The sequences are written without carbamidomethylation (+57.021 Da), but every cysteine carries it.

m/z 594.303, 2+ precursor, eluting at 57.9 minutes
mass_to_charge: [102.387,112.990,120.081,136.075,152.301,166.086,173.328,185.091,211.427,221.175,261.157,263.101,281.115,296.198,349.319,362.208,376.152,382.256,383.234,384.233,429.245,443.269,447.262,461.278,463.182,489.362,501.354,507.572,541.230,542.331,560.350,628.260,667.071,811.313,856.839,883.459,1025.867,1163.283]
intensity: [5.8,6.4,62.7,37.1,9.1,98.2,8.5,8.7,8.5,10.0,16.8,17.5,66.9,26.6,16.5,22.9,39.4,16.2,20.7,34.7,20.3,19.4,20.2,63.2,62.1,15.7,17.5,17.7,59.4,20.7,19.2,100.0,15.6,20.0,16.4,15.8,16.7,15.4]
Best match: VTIFVSPYDF (prob. 99%)
Calculated monoisotopic mass: 1186.5910 Da | Intensity explained: 70%
Labelled peaks:
m/z 120.081: immonium F
m/z 136.075: immonium Y
m/z 166.086: y1
m/z 185.091: internal SP
m/z 263.101: y2-H2O
m/z 281.115: y2
m/z 296.198: b3-H2O
m/z 362.208: internal TIF
m/z 376.152: internal PYD
m/z 443.269: b4-H2O
m/z 447.262: internal IFVS
m/z 461.278: b4
m/z 463.182: internal SPYD
m/z 541.230: y4
m/z 542.331: b5-H2O
m/z 560.350: b5
m/z 628.260: y5

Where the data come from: Recorded for this sample: run type: standard. Fragmentation was done with HCD. Sample: chemically synthesised peptides.